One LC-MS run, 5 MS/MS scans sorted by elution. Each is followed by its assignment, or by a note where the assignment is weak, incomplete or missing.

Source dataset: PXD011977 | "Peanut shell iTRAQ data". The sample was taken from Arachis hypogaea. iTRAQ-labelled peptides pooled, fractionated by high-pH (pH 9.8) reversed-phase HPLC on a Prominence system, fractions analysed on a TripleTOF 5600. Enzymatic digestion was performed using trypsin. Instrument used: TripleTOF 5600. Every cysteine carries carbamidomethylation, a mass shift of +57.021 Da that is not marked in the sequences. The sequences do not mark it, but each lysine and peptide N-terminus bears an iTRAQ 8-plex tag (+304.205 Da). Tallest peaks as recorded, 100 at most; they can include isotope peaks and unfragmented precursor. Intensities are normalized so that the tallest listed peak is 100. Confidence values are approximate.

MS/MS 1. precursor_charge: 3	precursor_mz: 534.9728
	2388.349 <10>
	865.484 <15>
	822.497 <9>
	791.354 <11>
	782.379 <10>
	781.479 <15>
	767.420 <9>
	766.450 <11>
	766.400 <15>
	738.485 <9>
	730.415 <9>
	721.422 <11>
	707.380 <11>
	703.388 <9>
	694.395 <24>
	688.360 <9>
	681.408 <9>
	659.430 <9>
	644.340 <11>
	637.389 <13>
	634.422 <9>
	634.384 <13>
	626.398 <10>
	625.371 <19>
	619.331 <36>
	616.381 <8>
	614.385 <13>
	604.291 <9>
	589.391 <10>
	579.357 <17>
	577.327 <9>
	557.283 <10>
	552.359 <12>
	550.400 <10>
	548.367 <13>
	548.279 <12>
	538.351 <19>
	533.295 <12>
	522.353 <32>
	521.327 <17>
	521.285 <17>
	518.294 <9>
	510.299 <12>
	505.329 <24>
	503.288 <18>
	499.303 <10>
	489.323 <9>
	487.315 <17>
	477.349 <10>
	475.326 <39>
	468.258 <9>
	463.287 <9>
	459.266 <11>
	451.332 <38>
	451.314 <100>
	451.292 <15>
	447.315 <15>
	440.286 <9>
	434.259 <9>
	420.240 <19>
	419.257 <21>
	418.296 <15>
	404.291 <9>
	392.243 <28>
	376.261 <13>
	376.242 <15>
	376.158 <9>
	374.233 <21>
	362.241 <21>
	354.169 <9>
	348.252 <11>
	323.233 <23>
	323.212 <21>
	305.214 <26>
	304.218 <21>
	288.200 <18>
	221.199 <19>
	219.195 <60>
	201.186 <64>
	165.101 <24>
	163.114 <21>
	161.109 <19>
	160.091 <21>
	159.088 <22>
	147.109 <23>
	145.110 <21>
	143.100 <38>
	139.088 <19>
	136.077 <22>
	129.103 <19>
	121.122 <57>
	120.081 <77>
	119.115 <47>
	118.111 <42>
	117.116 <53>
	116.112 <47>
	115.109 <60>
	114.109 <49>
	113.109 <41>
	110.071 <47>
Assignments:
113.109	reporter
114.109	reporter
115.109	reporter
116.112	reporter
117.116	reporter
118.111	reporter
119.115	reporter
121.122	reporter
305.214	whole tag
348.252	a1
376.242	b1
419.257	y5++
451.314	y1
521.327	y2-NH3
538.351	y2
619.331	b3
625.371	y3
721.422	y4-NH3
738.485	y4
766.400	b4
865.484	b5
Ranking:
1) AQDFVISSK (0.95)
Mods: only the fixed ones
Error: -17.0 ppm
Matched intensity: 34%
Precursor neutral mass: 1601.897 Da
Order taken from the database: Q2-D3

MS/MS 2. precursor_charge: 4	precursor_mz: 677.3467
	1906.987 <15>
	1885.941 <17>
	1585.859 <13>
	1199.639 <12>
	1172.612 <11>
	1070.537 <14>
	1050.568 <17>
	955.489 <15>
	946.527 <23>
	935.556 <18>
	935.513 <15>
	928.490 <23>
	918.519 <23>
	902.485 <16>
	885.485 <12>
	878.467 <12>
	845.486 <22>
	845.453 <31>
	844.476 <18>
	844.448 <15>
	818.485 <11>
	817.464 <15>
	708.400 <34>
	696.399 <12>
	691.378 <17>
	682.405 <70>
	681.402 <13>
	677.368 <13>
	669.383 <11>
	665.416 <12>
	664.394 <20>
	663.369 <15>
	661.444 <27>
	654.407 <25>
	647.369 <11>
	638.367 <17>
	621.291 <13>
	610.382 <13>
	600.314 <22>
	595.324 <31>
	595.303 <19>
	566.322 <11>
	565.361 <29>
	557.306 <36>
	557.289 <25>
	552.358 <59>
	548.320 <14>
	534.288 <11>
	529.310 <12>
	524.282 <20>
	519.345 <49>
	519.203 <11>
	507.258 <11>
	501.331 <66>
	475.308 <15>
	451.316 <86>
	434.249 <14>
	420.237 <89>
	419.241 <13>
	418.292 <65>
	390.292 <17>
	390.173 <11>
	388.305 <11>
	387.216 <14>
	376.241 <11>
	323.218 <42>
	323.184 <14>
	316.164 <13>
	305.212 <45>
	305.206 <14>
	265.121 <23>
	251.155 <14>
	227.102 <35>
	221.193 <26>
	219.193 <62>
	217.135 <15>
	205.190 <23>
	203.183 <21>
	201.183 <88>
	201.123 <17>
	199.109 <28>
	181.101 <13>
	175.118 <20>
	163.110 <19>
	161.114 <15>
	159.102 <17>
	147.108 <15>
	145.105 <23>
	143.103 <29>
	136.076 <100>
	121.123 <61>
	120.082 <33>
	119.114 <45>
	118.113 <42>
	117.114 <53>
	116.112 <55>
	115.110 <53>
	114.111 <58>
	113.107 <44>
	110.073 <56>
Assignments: no assignments
Ranking: no confident match
Precursor neutral mass: 2705.358 Da

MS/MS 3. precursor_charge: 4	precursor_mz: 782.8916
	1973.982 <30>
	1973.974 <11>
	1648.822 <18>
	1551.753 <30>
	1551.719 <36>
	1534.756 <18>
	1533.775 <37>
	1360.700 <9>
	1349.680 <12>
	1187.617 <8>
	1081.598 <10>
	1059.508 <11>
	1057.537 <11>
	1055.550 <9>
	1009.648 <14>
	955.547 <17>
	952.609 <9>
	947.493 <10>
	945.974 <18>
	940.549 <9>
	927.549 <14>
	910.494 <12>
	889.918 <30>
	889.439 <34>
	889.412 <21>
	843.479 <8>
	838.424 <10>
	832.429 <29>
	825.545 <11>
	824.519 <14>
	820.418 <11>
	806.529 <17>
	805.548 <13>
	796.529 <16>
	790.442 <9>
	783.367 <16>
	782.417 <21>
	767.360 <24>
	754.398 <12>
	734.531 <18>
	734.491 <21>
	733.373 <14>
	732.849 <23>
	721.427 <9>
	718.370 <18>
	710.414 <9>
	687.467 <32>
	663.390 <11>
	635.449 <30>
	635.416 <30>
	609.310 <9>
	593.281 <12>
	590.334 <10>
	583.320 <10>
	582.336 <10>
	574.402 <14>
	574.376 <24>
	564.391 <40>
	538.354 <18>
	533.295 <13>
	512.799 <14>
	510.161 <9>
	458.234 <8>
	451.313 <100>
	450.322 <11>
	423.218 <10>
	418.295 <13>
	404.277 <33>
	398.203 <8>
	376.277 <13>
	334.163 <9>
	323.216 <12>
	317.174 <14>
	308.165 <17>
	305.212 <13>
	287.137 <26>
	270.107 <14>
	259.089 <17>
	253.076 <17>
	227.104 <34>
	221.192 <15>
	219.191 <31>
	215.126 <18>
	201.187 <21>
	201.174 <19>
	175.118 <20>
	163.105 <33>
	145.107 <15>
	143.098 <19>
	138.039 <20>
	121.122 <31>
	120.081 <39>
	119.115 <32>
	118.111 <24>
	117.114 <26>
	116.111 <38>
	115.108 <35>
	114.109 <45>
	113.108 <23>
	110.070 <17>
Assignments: no assignments
Ranking: no peptide assigned
Precursor neutral mass: 3127.537 Da

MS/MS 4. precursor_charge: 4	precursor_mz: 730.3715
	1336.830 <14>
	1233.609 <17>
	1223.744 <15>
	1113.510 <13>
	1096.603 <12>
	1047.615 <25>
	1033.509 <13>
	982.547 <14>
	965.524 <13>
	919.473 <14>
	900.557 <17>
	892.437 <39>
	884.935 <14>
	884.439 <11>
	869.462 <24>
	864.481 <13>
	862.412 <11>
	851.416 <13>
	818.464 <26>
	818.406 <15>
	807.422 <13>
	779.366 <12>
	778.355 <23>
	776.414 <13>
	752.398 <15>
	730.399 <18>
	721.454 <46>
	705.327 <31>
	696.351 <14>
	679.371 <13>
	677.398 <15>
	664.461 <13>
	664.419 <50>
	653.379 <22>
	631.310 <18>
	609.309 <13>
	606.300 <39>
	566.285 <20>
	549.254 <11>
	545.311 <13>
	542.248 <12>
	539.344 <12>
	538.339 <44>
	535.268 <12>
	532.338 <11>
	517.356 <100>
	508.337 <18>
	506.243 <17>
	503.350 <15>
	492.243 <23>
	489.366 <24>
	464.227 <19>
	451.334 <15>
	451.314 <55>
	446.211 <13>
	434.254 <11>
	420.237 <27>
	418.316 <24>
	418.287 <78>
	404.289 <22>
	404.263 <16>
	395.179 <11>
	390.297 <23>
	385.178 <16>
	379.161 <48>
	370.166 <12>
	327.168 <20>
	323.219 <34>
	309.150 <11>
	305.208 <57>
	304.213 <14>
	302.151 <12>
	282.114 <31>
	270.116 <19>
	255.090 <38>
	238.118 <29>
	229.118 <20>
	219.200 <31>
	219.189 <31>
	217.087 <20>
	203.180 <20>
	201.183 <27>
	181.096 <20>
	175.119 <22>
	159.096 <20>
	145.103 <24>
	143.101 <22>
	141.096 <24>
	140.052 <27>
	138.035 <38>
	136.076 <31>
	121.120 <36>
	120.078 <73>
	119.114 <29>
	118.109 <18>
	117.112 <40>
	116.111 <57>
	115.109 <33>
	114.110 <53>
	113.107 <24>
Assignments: no assignments
Ranking: no peptide assigned
Precursor neutral mass: 2917.457 Da

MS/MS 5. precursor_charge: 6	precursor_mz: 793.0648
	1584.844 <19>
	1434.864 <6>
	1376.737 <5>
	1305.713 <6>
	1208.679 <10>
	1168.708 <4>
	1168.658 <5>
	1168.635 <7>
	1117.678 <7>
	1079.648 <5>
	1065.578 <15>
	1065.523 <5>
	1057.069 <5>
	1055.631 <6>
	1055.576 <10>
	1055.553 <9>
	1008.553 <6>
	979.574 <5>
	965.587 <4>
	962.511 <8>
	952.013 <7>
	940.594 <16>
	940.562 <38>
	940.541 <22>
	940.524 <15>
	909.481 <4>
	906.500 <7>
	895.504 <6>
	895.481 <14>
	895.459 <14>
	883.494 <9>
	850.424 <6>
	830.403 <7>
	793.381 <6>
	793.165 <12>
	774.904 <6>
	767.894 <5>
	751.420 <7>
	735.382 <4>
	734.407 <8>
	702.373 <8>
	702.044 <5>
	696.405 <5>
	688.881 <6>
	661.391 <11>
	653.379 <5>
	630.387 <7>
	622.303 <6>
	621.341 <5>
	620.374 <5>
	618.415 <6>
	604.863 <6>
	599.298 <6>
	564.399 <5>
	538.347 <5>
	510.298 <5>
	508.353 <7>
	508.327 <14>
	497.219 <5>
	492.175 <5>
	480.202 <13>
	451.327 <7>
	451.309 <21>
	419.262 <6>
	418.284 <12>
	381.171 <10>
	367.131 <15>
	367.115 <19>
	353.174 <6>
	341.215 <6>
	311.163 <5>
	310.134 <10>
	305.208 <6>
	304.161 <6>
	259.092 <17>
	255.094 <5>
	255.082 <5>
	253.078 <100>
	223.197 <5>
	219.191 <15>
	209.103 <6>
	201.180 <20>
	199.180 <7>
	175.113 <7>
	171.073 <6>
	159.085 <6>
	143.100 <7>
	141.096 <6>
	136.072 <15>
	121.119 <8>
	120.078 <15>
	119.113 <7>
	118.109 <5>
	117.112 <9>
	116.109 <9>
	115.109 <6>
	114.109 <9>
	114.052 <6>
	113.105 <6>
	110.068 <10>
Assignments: no assignments
Ranking: not identified
Precursor neutral mass: 4752.345 Da